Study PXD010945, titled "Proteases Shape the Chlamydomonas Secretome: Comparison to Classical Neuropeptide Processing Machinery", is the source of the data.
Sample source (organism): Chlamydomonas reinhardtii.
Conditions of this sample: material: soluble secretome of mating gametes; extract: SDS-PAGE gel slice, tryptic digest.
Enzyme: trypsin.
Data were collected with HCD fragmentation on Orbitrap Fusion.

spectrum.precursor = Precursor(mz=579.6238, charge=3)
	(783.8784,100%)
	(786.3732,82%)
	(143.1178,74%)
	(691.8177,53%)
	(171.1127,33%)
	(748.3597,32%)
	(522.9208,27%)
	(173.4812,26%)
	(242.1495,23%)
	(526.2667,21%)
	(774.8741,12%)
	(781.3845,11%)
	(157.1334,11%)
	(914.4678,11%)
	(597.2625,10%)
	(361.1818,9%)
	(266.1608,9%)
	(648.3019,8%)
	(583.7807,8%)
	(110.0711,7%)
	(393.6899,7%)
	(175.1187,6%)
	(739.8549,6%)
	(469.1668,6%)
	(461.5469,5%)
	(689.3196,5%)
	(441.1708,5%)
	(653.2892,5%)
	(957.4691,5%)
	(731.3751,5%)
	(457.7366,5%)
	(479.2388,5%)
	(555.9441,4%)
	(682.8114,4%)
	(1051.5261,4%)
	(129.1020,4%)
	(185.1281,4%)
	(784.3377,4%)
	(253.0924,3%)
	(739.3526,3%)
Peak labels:
y(14)(2+)	783.8784
y(7)	786.3732
a(2)	143.1178
y(12)(2+)	691.8177
b(2)	171.1127
y(13)(2+)	748.3597
y(14)(3+)	522.9208
b(3)	242.1495
y(9)(2+)	526.2667
y(14)-H2O(2+)	774.8741
internal AL-CO	157.1334
y(8)	914.4678
y(3)	361.1818
internal HK	266.1608
y(11)(2+)	648.3019
y(10)(2+)	583.7807
Imm-H	110.0711
y(7)(2+)	393.6899
y(1)	175.1187
y(13)-H2O(2+) isotope	739.8549
internal SEDH	469.1668
y(6)	689.3196
y(8)(2+)	457.7366
y(15)(3+)	555.9441
y(12)-H2O(2+)	682.8114
y(9)	1051.5261
internal AL	185.1281
internal DH	253.0924
y(13)-H2O(2+)	739.3526
Candidates, best first: {"AVALSEDHKPAQEGER": "near certain"}
Modified residues: none
Share of listed intensity explained: 87%
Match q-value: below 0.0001
Neutral mass: 1735.850 Da
Residues whose order the peaks leave open: A11-E13, G14-E15